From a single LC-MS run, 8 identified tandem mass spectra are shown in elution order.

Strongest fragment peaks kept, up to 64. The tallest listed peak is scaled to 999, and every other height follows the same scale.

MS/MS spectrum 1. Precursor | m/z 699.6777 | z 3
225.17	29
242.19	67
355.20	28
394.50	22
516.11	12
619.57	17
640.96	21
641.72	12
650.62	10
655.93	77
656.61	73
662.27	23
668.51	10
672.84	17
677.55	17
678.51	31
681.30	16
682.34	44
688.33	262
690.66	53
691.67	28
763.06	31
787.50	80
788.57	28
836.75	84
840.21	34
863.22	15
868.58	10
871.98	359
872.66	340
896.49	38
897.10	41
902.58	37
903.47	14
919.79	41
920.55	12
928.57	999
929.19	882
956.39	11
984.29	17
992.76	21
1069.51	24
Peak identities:
ion	m/z
y7	787.50
y7^2	394.50
y8 +D	902.58
y11^2 +SYK	640.96
y13^2 +DE	763.06
y14^2 +M(ox)	836.75
y15^2 +A	871.98
y16^2 +I	928.57
y17^2 +Q	992.76
y17^3	662.27
b2 +LQ	242.19
b3 +I	355.20
b6 +AM(ox)D	688.33
b11^2	655.93
b2-NH3	225.17
y7 iso1	788.57
y8 iso1	903.47
Putative peptide: LQIAM(ox)DESYKDPTNIQSK
How sure: high, 99%
Backbone bonds with an ion: 9 of 17

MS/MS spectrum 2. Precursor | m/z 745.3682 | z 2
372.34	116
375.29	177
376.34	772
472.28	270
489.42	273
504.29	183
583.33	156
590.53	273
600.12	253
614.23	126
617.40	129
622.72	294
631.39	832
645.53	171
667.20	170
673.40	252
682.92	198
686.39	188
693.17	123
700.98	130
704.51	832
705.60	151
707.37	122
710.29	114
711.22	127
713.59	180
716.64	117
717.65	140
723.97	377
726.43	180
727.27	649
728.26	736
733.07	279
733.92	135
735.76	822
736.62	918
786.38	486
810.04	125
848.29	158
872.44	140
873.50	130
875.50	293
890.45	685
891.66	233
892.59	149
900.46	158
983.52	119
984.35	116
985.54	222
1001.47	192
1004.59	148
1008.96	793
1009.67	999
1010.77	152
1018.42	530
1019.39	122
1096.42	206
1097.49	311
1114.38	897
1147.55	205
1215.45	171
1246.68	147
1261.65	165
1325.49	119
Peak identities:
ion	m/z
y3 +TQK	376.34
y4 +L	489.42
y5 +T	590.53
y6 +N	704.51
y7 +W	890.45
y8 +Q	1018.42
y9 +E	1147.55
y10 +N	1261.65
y10^2	631.39
b4	472.28
b5 +Q	600.12
b6 +W	786.38
b7 +N	900.46
b8 +T	1001.47
b9 +L	1114.38
b10 +T	1215.45
y6-H2O	686.39
b5-NH3	583.33
b8-H2O	983.52
b9-H2O	1096.42
y7-H2O or a7	872.44
parent-H2O^2	736.62
y6 iso1	705.60
y8 iso1	1019.39
Putative peptide: DINEQWNTLTQK
How sure: high, 99%
Backbone bonds with an ion: 9 of 11

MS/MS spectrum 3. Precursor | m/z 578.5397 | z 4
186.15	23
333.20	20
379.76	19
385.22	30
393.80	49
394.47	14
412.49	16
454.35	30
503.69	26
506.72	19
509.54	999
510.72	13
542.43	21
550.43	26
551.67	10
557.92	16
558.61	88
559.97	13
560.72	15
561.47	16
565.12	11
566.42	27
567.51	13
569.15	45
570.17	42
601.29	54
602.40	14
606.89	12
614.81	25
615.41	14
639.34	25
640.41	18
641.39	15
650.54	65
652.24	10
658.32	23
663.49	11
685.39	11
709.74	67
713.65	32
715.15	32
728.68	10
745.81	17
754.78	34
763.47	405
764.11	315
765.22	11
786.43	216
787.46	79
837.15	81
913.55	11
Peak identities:
ion	m/z
y10^2	550.43
y11^2 +E	614.81
y12^2 +A	650.54
y13^2 +E	715.15
y14^2 +P	763.47
y14^3	509.54
y15^2 +F	837.15
y15^3	558.61
b6	639.34
b7 +F	786.43
b7^2	393.80
b10^2 +PEA	542.43
y5-NH3	454.35
b7 iso1	787.46
Putative peptide: GKPNELFPEAEFESHQLPGGK
How sure: fairly high, 90%
Backbone bonds with an ion: 6 of 20

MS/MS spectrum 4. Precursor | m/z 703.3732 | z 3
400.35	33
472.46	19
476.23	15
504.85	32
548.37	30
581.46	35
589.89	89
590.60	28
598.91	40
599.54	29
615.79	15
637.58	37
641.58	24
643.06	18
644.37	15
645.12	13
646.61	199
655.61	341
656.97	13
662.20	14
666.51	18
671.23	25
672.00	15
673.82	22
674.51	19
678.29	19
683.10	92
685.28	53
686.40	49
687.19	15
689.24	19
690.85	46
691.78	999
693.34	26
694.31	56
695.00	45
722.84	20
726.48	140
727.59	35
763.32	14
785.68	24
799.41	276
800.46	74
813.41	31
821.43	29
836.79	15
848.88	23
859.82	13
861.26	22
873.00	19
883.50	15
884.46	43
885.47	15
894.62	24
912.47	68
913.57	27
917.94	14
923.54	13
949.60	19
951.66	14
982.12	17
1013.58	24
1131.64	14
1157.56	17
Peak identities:
ion	m/z
y7	799.41
y7^2	400.35
y8 +L	912.47
y9 +T	1013.58
y13^2	691.78
b6	726.48
b9^2 +PQG	504.85
b10^2 +S	548.37
b11^2 +T	598.91
b12^2 +L	655.61
b14^2 +PY	785.68
y6-NH3	685.28
y13-H2O^2	683.10
b11-H2O^2	589.89
b12-H2O^2	646.61
b6 iso1	727.59
y7 iso1	800.46
y8 iso1	913.57
Putative peptide: VRLDLEPQGSTLPYFASSK
How sure: high, 99%
Backbone bonds with an ion: 6 of 18

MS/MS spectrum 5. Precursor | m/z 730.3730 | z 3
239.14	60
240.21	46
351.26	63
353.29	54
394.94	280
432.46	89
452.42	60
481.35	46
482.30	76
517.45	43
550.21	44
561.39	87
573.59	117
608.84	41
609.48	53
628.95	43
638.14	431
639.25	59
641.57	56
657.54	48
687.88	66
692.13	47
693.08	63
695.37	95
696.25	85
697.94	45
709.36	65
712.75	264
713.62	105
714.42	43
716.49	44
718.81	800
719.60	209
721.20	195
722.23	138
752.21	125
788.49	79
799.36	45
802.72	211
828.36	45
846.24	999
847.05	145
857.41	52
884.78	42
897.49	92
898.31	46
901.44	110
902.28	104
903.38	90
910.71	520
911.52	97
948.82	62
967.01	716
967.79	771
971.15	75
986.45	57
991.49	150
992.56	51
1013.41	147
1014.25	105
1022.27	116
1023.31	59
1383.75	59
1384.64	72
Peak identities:
ion	m/z
y3 +REK	432.46
y4 +E	561.39
y6 +NL	788.49
y6^2	394.94
y7^2 +D	452.42
y9^2 +LE	573.59
y10^2 +E	638.14
y11^2 +D	695.37
y12^2 +L	752.21
y13^2 +T	802.72
y14^2 +S	846.24
y15^2 +E	910.71
y16^2 +L	967.01
y17^3 +K	687.88
y10-H2O^2	628.95
y15-H2O^2	901.44
b2-H2O	239.14
b3-NH3	353.29
b4-H2O	481.35
b4-NH3	482.30
b8-H2O	897.49
b12-H2O	1383.75
b12-NH3	1384.64
b17-H2O^2 or b17-NH3^2	1013.41
b17^2 or y17-H2O^2	1022.27
b8-H2O iso1	898.31
Putative peptide: QKLESTLDELEDNLEREK
How sure: high, 99%
Backbone bonds with an ion: 13 of 17

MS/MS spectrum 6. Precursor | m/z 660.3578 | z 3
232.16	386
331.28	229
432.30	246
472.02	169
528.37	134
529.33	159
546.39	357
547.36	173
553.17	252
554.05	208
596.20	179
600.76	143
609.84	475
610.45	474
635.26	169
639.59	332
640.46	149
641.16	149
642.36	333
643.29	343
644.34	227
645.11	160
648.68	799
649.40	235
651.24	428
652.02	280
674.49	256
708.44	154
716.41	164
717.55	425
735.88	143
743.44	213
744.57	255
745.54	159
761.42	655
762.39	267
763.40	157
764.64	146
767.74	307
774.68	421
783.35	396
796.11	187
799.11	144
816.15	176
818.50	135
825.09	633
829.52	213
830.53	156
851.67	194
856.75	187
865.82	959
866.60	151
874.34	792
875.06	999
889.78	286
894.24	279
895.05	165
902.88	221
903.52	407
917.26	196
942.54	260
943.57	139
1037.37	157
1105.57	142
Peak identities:
ion	m/z
y2 +GR	232.16
y3 +V	331.28
y4 +T	432.30
y5 +N	546.39
y6 +Q	674.49
y7 +S	761.42
b7	716.41
b8 +I	829.52
b9 +I	942.54
b9^2	472.02
b10 +Y	1105.57
b11^2 +I	609.84
b13^2 +SQ	717.55
b14^2 +N	774.68
b15^2 +T	825.09
b17^2 +VG	902.88
y5-NH3	529.33
y7-H2O	743.44
b13-H2O^2	708.44
b15-H2O^2	816.15
b16^2 or y8	874.34
y5 iso1	547.36
y7 iso1	762.39
b9 iso1	943.57
Putative peptide: KQDASSVIIYISQNTVGR
How sure: high, 99%
Backbone bonds with an ion: 11 of 17

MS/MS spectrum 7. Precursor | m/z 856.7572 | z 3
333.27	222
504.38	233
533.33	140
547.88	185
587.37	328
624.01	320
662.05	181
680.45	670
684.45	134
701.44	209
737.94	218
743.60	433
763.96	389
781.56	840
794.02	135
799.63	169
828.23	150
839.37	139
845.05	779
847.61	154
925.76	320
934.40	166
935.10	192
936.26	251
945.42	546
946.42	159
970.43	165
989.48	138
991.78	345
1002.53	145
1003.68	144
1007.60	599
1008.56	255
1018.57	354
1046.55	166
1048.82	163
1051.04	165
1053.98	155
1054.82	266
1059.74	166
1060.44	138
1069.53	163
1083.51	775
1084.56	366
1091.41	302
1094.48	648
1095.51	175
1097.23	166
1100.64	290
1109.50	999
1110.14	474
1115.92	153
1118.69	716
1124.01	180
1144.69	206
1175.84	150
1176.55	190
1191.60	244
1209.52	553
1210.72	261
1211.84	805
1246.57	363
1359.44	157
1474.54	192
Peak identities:
ion	m/z
y3 +DAK	333.27
y5 +TV	533.33
y9	1007.60
y9^2	504.38
y10 +S	1094.48
y10^2	547.88
y11 +D	1209.52
y12^2 +L	662.05
y13^2 +Y	743.60
y17^2	934.40
y18^2 +N	991.78
b6	587.37
b7 +N	701.44
b11	1083.51
b12 +Y	1246.57
b12^2	624.01
b14^2 +LD	737.94
b15^2 +S	781.56
b18^2 +PTE	945.42
b19^2 +F	1018.57
b21^2 +TV	1118.69
b22^2 +D	1176.55
b23^2 +A	1211.84
y9-H2O	989.48
y11-H2O	1191.60
y22-H2O^2	1144.69
b21-H2O^2	1109.50
b13^2 or y6	680.45
y9 iso1	1008.56
b11 iso1	1084.56
y10 iso1	1095.51
y11 iso1	1210.72
Putative peptide: VYGPGLNPEGVYLDSPTEFTVDAK
How sure: fairly high, 90%
Backbone bonds with an ion: 12 of 23

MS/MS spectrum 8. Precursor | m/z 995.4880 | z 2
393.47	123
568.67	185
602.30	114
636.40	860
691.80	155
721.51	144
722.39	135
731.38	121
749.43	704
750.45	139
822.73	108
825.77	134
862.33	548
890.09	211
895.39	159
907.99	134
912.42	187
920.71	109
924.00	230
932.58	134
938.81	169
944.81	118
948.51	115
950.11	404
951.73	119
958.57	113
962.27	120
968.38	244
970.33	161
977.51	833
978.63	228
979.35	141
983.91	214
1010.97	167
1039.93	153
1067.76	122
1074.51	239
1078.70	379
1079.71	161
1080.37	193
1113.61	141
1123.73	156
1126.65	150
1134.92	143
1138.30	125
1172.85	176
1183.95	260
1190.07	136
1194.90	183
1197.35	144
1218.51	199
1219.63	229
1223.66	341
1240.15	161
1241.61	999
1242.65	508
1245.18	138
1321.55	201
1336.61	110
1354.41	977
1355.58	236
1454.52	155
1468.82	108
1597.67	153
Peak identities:
ion	m/z
y3 +AFR	393.47
y7	862.33
y8 +D	977.51
y9 +T	1078.70
y10 +Y	1241.61
b7	912.42
b12	1468.82
b13 +E	1597.67
a6	721.51
y5 or b5	636.40
b6-H2O or y6-H2O	731.38
y6 or b6	749.43
b11-H2O or y11-H2O	1336.61
y11 or b11	1354.41
y8 iso1	978.63
y9 iso1	1079.71
y10 iso1	1242.65
Putative peptide: FMDELIYTDILNEAFR
How sure: high, 99%
Backbone bonds with an ion: 6 of 15

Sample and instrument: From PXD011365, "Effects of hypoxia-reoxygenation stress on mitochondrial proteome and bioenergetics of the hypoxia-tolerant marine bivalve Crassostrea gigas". The biological material was derived from Magallana gigas. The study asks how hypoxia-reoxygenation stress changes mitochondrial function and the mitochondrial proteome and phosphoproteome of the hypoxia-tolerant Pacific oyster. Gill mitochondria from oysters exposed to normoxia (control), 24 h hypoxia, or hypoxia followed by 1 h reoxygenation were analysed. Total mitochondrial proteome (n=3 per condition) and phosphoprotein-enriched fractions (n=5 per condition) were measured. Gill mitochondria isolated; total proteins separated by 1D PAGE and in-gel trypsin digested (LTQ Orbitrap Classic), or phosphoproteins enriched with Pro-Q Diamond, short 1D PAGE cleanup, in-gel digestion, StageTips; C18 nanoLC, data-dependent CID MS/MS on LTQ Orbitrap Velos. Sample details: material: gill mitochondria. Proteolysis was carried out with trypsin. Note that fragmentation was by CID. Fragments were measured at unit resolution, so match them within 0.5 m/z.